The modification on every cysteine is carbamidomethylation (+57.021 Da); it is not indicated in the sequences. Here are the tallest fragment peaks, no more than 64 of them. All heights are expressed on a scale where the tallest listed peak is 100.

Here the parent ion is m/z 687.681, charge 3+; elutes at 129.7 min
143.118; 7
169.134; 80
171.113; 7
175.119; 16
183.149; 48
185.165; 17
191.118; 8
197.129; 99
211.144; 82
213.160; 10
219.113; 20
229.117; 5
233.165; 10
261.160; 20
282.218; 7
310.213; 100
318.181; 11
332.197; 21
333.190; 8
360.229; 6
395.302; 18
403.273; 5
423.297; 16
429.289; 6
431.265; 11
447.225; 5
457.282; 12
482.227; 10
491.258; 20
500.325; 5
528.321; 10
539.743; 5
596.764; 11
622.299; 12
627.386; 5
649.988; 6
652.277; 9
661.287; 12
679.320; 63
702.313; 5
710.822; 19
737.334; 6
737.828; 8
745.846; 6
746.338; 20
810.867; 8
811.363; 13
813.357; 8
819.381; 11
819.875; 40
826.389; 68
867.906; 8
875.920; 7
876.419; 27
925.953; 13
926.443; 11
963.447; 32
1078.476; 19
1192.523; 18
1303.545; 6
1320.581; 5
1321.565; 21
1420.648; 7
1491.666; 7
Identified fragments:
b3	310.213
internal-PV	197.129
b2	211.144
internal-PV-CO	169.134
y8	826.389
y7	679.320
a2	183.149
y15^2+	819.875
y9	963.447
y16^2+	876.419
internal-IFA	332.197
y12	1321.565
y14^2+	746.338
internal-FA	219.113
internal-IF	261.160
y5	491.258
y10	1078.476
y13^2+	710.822
y11	1192.523
a4	395.302
internal-VI-CO	185.165
b4	423.297
y1	175.119
y15-NH3^2+	811.363
y17^2+	925.953
y12^2+	661.287
internal-PVIF	457.282
y6	622.299
internal-FAV	318.181
internal-VIFA	431.265
y11^2+	596.764
internal-IF-CO	233.165
internal-VI	213.160
y9^2+	482.227
internal-PVIFA	528.321
y12-H2O^2+	652.277
internal-FA-CO	191.118
y14-NH3^2+	737.828
y3	333.190
y15-H2O^2+	810.867
y16-NH3^2+	867.906
internal-AV-CO	143.118
y14	1491.666
internal-AV	171.113
a3	282.218
y13	1420.648
internal-VIF	360.229
y12-H2O	1303.545
y14-H2O^2+	737.334
y18^3+	649.988
internal-VE	229.117
internal-FAVE	447.225
y10^2+	539.743
internal-PVIFAV	627.386
y13-NH3^2+	702.313
Hits:
  LPVIFAVENN[Deamidated]HFGMGTSAR (confidence 0.98)
Molecular formula: C92H141N25O27S
Monoisotopic mass: 2060.0149 Da
Intensity explained: 95%
Bonds covered: 16 of 18
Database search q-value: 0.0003
Taxon: Leishmania tarentolae

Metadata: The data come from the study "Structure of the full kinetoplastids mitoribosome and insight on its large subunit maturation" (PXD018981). The study covers Leishmania tarentolae and Trypanosoma cruzi cruzi. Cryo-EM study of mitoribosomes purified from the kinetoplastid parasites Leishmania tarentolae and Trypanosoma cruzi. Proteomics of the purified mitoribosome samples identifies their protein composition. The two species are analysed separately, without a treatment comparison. The protein sample was treated with trypsin for digestion. What were the spectra measured on? Q Exactive.